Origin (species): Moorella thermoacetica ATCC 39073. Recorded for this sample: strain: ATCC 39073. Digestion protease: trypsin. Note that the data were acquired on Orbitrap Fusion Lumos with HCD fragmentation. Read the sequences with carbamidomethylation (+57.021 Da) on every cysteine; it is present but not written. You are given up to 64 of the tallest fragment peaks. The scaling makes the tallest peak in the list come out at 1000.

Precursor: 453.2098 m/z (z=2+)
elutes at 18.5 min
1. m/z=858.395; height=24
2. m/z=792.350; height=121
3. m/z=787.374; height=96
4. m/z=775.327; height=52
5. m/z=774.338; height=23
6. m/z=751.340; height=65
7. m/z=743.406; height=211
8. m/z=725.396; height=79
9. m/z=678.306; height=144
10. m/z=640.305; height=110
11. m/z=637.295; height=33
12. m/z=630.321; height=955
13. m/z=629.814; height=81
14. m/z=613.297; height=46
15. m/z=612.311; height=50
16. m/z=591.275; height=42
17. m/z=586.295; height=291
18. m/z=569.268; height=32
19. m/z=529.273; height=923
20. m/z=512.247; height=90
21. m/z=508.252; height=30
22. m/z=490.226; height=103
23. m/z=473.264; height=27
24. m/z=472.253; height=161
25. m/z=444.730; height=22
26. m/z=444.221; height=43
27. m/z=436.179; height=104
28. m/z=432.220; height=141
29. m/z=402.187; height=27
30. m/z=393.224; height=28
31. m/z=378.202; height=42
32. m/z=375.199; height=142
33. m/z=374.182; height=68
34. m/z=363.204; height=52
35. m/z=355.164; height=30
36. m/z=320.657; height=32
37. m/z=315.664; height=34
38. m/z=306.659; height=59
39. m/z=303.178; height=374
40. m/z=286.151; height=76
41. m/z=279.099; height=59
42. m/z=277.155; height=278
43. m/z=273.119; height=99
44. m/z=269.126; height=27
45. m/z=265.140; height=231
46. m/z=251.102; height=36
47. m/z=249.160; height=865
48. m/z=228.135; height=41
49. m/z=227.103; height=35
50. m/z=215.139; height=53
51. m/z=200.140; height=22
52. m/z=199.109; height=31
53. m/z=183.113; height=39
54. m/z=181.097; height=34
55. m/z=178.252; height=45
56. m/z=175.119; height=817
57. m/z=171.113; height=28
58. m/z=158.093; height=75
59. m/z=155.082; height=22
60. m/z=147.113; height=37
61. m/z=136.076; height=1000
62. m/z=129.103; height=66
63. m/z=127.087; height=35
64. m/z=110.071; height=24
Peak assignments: y1 +R = 175.119; y3 +FA = 393.224; y4 +D = 508.252; y5 +E = 637.295; y6 +N = 751.340; b2 +GP = 155.082; b3 +N = 269.126; y1-NH3 = 158.093; a2 = 127.087
First choice: GPNEDFAR
Confidence: about even, 60%
Alternatives: something else [about even, 40%]
Observed mass: 904.405 Da